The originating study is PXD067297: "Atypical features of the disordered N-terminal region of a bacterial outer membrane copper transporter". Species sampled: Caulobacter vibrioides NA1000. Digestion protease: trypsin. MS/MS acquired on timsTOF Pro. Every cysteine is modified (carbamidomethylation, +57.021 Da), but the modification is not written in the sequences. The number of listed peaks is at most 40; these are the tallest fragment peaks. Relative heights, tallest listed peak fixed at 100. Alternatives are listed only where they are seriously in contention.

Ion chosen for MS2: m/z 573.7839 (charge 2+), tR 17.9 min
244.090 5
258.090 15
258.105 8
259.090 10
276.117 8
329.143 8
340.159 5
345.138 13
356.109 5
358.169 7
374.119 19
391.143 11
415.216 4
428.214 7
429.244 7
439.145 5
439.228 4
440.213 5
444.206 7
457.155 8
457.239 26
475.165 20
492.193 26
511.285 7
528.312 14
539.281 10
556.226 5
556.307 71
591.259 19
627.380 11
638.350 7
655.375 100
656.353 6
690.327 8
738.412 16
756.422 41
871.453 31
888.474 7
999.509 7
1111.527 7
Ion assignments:
| m/z | ion |
|---|---|
| 276.117 | y(2) |
| 391.143 | y(3) |
| 492.193 | y(4) |
| 591.259 | y(5) |
| 690.327 | y(6) |
| 358.169 | b(3) |
| 457.239 | b(4) |
| 556.307 | b(5) |
| 655.375 | b(6) |
| 756.422 | b(7) |
| 871.453 | b(8) |
| 999.509 | b(9) |
| 258.105 | y(2)-H2O |
| 259.090 | y(2)-NH3 |
| 374.119 | y(3)-NH3 |
| 475.165 | y(4)-NH3 |
| 340.159 | b(3)-H2O |
| 439.228 | b(4)-H2O |
| 440.213 | b(4)-NH3 |
| 539.281 | b(5)-NH3 |
| 638.350 | b(6)-NH3 |
| 738.412 | b(7)-H2O |
| 429.244 | a(4) |
| 528.312 | a(5) |
| 627.380 | a(6) |
| 244.090 | DQ internal |
| 329.143 | NDV internal |
| 345.138 | TDQ internal |
| 415.216 | VVTD internal |
| 428.214 | NDVV internal |
| 444.206 | VTDQ internal |
What it could be:
- KNDVVVTDQE | 0.99
Mods: none; Elemental formula: C47H79N13O20; Precursor error: -2.8 ppm; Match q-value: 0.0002; Termini: one end was not made by the enzyme; Order not shown by the fragments: K1-D3